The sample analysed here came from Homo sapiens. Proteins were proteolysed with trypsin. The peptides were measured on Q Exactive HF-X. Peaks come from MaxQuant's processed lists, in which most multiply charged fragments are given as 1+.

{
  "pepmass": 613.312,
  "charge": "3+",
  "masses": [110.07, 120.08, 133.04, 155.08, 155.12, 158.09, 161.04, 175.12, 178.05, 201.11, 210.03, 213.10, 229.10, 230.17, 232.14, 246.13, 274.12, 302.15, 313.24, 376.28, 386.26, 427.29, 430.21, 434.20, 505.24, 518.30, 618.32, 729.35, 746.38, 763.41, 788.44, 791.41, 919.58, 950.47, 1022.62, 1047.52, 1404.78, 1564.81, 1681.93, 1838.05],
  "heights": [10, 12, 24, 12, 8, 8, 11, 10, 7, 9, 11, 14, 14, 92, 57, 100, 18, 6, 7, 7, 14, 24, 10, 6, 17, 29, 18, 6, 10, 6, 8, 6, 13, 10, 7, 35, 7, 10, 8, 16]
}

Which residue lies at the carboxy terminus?
Residue: arginine (R).

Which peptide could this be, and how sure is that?
C[Carbamidomethyl]IC[Carbamidomethyl]K[TMT6plex]PGFQLASDGR (99%)

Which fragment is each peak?
- a2, 246.13
- intact tag, 230.17
- y2, 232.14
- y10, 1047.52
- internal-C[Carbamidomethyl]K[TMT6plex], 518.30
- a1, 133.04
- y6, 618.32
- b2, 274.12
- y5, 505.24
- internal-PG, 155.08
- F immonium, 120.08
- y1, 175.12
- y7, 746.38
- y12, 1564.81
- internal-PGFQ, 430.21
- y9, 950.47
- y1-NH3, 158.09
- y11, 1404.78
- y7-NH3, 729.35
- y4, 434.20
- a4, 763.41
- b4, 791.41
- internal-PGF, 302.15

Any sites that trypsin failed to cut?
No missed cleavages.

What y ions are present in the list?
y1, y2, y4, y5, y6, y7, y9, y10, y11 and y12.

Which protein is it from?
Fibrillin-1 (FBN1, P35555), residues 596 to 609.

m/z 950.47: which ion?
The peak at m/z 950.47 is the ion y9, which here means the last 9 residues (GFQLASDGR), charge 1+.